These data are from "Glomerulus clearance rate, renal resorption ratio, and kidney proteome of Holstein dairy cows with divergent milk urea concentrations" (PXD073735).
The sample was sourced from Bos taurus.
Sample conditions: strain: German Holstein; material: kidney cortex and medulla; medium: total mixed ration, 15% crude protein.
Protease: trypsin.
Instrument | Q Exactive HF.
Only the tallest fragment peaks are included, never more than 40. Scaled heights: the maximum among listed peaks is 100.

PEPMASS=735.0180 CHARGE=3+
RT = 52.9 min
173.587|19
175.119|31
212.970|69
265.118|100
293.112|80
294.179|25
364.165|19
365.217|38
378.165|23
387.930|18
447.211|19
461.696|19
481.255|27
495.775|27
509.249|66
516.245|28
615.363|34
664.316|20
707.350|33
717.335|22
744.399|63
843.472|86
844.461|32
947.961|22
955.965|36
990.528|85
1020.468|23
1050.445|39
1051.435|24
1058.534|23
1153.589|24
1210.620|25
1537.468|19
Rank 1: YESEKNNGAGYFVEHLAFK
Match probability: 99%
Alternatives: none close
Modifications: none; Theoretical neutral mass: 2202.0382 Da; Backbone bonds with an ion: 10 of 18; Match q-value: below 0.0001; Source protein: Cytochrome b-c1 complex subunit 1, mitochondrial (UQCRC1, P31800)
Labelled peaks: 294.18 y2 +FK | 365.22 y3 +A | 615.36 y5 +HL | 744.40 y6 +E | 843.47 y7 +V | 990.53 y8 +F | 495.78 y8^2 | 1153.59 y9 +Y | 1210.62 y10 +G | 955.97 y17^2 | 293.11 b2 +YE | 461.70 b8^2 | 1050.45 b10 +AG | 1020.47 b18-NH3^2 | 265.12 a2